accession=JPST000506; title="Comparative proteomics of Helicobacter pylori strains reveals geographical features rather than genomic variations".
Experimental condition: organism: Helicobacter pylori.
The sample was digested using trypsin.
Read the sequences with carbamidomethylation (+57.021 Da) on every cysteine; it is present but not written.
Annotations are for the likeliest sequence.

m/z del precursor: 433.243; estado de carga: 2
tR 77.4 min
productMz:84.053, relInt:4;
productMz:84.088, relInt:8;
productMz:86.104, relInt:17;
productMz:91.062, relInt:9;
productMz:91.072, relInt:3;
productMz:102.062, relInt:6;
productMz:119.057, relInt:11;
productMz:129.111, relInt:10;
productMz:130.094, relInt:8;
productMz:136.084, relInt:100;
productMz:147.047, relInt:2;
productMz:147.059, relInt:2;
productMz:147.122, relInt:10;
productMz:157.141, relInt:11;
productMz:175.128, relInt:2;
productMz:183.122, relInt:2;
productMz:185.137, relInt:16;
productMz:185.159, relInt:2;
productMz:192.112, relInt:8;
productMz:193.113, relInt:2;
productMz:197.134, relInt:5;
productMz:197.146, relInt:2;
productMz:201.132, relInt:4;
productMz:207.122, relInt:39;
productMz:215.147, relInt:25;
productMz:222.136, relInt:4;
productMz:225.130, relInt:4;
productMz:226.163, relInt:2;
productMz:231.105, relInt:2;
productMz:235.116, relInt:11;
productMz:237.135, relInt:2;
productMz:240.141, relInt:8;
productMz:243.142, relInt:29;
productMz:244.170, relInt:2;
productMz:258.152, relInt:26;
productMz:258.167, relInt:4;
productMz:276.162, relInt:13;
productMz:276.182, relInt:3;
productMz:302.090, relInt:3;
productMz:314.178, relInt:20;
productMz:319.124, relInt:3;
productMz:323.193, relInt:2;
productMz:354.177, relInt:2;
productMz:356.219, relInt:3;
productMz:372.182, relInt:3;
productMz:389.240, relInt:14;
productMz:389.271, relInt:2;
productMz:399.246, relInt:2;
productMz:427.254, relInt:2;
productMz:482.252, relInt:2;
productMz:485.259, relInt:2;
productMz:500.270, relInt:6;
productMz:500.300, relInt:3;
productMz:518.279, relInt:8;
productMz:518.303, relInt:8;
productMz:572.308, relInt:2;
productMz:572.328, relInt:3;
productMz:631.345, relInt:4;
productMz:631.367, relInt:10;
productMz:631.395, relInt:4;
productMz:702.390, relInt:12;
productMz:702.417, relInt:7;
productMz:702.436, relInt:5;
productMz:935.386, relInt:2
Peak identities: 389.240: y3 | 518.279: y4 | 631.367: y5 | 702.390: y6 | 500.270: y4-H2O | 572.308: b5-H2O
Peptide matches:
1. YAIEIEK (0.75)
Neutral mass: 864.471 Da